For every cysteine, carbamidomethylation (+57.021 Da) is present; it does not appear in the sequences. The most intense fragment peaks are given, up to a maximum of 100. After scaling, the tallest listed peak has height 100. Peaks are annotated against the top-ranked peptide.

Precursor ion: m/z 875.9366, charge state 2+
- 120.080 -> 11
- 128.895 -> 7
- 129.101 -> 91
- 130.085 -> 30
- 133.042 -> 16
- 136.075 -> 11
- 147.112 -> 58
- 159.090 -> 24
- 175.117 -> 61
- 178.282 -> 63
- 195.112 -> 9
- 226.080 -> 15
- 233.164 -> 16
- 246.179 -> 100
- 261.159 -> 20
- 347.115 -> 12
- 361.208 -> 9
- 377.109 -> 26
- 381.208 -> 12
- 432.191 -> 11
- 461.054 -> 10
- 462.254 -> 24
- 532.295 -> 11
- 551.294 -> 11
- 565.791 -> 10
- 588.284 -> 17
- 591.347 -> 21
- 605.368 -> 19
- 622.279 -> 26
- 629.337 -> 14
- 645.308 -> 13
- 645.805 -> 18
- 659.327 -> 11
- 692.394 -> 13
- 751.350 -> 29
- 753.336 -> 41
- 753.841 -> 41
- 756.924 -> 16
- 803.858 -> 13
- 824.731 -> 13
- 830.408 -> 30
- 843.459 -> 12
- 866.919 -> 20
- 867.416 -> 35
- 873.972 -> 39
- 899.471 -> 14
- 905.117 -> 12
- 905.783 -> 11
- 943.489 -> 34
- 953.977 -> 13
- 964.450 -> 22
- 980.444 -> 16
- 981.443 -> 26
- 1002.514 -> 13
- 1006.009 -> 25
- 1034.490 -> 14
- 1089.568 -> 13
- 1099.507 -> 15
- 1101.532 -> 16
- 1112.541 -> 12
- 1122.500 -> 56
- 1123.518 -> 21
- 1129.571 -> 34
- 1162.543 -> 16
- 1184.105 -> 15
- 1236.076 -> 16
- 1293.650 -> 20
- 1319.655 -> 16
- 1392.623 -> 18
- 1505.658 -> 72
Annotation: y1 +K = 147.112, y2 +V = 246.179, y3 +D = 361.208, y4 +T = 462.254, y5 +C = 622.279, y10 = 1319.655, b4 = 432.191, b5 +R = 588.284, b7 +LE = 830.408, b8 +L = 943.489, b9 +W = 1129.571, b10++ +C = 645.308, b12 +TD = 1505.658, b12++ = 753.336, y1-H2O = 129.101, y1-NH3 = 130.085, b9-NH3 = 1112.541, p-H2O++ = 866.919, p-NH3++ = 867.416, internal-CTD = 377.109, immonium C(cam) = 133.042, immonium W = 159.090, b10++ isotope = 645.805, b12++ isotope = 753.841
Candidate: GMKDRLELWCTDVK
Posterior probability: 99%
Also possible: -
Intensity explained: 48% | Backbone bonds with an ion: 9 of 13 | Source protein: 26S proteasome non-ATPase regulatory subunit 13 (Psmd13, Q9WVJ2) | Residues: 348-361 | Taxon: Mus musculus | Observed mass: 1749.859 Da | Order not shown by the fragments: G1-D4, L6-E7

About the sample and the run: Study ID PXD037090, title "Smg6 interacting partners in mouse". The sample was sourced from Mus musculus. Sample conditions: material: chromatoid body from testis; genotype: Smg6 germ-cell conditional knockout (Ngn3-Cre); extract: DDX4 immunoprecipitation (chromatoid body isolation). Peptides were produced with trypsin as the protease. Mass spectrometer: LTQ Orbitrap Elite. Fragmentation method: HCD.